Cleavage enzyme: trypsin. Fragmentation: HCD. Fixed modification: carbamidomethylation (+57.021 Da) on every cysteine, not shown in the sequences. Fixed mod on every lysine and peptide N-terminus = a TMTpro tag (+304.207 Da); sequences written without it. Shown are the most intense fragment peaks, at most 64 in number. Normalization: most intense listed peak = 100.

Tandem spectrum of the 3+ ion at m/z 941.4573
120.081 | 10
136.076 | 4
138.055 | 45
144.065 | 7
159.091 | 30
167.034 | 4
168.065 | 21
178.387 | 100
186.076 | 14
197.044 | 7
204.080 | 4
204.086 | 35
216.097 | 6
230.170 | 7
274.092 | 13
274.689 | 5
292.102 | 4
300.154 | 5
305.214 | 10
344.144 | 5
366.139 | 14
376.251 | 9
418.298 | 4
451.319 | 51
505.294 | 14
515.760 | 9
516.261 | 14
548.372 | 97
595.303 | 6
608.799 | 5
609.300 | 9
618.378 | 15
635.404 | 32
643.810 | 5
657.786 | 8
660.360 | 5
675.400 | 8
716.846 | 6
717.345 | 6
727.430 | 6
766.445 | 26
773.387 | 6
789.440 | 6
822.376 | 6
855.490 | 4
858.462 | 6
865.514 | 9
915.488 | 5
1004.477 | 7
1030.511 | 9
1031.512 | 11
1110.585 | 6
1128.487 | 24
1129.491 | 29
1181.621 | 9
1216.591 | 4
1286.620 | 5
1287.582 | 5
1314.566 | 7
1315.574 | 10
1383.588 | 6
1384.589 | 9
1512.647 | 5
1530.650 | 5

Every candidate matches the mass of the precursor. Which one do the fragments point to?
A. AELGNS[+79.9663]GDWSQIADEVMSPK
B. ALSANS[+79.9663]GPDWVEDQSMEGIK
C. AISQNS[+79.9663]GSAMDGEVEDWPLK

A, peptide AELGNS[+79.9663]GDWSQIADEVMSPK. Matched b and y ions stand at 13 for A, 3 for B and 4 for C.

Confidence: secure
Assigned peaks: {"159.091": "imm(W)", "216.097": "int SQ", "274.689": "y2++", "300.154": "int ELG", "305.214": "tag ion", "344.144": "int DEV", "376.251": "b1", "451.319": "y1", "505.294": "b2", "548.372": "y2", "618.378": "b3", "635.404": "y3", "675.400": "b4", "766.445": "y4", "789.440": "b5", "858.462": "b6-H3PO4", "865.514": "y5", "915.488": "b7-H3PO4", "1030.511": "b8-H3PO4", "1031.512": "b8-H3PO4 13C", "1128.487": "b8", "1129.491": "b8 13C", "1216.591": "b9-H3PO4", "1314.566": "b9", "1315.574": "b9 13C", "1383.588": "b10-H2O", "1384.589": "b10-H2O 13C"}